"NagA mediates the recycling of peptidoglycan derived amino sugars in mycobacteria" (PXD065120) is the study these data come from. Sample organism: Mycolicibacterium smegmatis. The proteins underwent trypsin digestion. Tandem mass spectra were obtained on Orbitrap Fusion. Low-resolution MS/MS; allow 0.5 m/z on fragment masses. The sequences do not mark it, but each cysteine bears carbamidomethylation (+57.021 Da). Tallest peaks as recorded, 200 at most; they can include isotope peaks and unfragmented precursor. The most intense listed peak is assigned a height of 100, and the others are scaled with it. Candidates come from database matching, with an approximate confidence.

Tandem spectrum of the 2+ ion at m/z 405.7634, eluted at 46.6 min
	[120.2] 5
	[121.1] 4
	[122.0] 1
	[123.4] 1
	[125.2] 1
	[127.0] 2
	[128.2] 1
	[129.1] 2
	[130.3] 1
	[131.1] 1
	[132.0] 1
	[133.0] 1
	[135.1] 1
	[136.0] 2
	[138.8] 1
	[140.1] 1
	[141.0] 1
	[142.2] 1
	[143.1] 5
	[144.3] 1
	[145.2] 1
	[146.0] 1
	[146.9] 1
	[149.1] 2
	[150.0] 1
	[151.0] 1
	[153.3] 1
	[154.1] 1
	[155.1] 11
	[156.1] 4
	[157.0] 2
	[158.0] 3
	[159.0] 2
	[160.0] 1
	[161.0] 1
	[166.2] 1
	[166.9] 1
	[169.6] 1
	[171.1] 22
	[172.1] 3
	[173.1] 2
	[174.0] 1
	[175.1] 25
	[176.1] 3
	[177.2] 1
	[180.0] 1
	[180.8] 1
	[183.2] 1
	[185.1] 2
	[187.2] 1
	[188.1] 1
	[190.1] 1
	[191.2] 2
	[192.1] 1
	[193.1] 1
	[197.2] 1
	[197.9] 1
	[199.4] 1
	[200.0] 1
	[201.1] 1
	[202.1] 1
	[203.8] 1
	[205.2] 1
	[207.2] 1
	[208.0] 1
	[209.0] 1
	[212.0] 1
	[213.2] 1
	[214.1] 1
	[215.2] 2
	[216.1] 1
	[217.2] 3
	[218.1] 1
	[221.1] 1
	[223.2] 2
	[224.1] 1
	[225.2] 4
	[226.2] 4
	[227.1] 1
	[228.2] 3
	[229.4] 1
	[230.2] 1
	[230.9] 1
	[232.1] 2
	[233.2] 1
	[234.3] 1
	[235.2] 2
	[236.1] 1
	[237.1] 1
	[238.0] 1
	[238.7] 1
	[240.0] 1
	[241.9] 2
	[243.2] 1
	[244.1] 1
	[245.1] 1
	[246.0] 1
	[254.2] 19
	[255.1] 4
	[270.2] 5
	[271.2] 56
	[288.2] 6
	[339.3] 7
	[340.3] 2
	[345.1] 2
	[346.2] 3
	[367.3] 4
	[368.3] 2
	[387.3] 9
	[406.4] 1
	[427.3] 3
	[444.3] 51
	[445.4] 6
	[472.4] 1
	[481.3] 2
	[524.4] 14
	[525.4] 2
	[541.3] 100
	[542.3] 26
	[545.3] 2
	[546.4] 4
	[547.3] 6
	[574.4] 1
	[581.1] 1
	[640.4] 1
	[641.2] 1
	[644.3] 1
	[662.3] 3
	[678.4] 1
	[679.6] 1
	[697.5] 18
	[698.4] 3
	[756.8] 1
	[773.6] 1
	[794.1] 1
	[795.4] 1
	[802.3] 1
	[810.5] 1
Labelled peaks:
| m/z | ion |
|---|---|
| 175.1 | y1 +R |
| 288.2 | y2 +I |
| 387.3 | y3 +V |
| 444.3 | y4 +G |
| 541.3 | y5 +P |
| 271.2 | y5++ |
| 697.5 | y7 +GV |
| 171.1 | b2 +LG |
| 367.3 | b4 +VP |
| 158.0 | y1-NH3 |
| 427.3 | y4-NH3 |
| 524.4 | y5-NH3 |
| 143.1 | a2 |
| 339.3 | a4 |
| 445.4 | y4 isotope |
| 525.4 | y5-NH3 isotope |
| 542.3 | y5 isotope |
| 698.4 | y7 isotope |
Suggested sequence: LGVPGVIR
Certainty: firm
Modifications: none | Molecular formula: C37H67N11O9 | Calculated mass: 809.5123 Da | Explained intensity: 68% | Neutral mass: 809.512 Da | Order not shown by the fragments: none